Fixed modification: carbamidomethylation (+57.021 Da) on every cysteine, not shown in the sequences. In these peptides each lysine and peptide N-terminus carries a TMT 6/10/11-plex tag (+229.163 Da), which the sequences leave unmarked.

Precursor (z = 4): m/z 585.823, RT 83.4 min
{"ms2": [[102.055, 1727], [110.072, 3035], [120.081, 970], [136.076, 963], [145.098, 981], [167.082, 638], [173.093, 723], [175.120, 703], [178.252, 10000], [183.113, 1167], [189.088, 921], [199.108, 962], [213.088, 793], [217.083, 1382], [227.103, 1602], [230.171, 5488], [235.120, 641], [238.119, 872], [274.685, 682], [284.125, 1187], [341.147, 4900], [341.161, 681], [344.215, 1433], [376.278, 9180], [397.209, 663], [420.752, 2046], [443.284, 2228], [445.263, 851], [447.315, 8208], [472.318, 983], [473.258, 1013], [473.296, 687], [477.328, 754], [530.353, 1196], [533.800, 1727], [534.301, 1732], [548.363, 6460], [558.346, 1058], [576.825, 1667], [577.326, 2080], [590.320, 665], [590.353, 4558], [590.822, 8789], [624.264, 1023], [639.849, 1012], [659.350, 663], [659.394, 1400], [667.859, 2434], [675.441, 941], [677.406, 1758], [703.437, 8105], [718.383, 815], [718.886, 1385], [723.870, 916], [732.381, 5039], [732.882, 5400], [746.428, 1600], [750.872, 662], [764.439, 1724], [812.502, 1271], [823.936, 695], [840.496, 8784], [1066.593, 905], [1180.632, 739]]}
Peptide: NVFIHPENPGELSETAK
Posterior probability: 0.99
Formula: C99[13C]8H168N24[15N]2O32 | Calculated mass: 2339.2527 Da | Cleavages seen: 14 of 16 | Protein's organism: Desulfitobacterium hafniense | Residues whose order the peaks leave open: P6-E7, P9-G10
Peak labels: imm(E) = 102.055; imm(H) = 110.072; imm(F) = 120.081; int. TA-CO = 145.098; int. TA = 173.093; int. SE-CO = 189.088; int. PE-CO = 199.108; int. SE = 217.083; int. PE = 227.103; cleaved tag = 230.171; int. HP = 235.120; y3 2+ = 274.685; int. PGE = 284.125; int. PEN = 341.147; b1 = 344.215; y1 = 376.278; int. PGEL = 397.209; b5 2+ = 420.752; b2 = 443.284; y2 = 447.315; y3-H2O = 530.353; b7 2+ = 533.800; b7 2+ M+1 = 534.301; y3 = 548.363; b3 = 590.353; b8 2+ = 590.822; int. PENPGE = 624.264; b10-NH3 2+ = 659.350; y4-H2O = 659.394; b10 2+ = 667.859; a4 = 675.441; y4 = 677.406; b4 = 703.437; b11-NH3 2+ = 723.870; b11 2+ = 732.381; b11 2+ M+1 = 732.882; y5-H2O = 746.428; y5 = 764.439; a5 = 812.502; b5 = 840.496; b7 = 1066.593; b8 = 1180.632

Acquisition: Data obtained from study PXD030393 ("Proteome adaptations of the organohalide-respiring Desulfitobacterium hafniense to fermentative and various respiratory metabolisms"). The sample under study is from Desulfitobacterium hafniense DCB-2. Sample details: strain: DCB-2; material: cells; extract: OFF-Gel peptide fraction; fraction: 03. Protein cleavage by trypsin. Mass spectrometer: Orbitrap Fusion Lumos. Fragmentation method: HCD.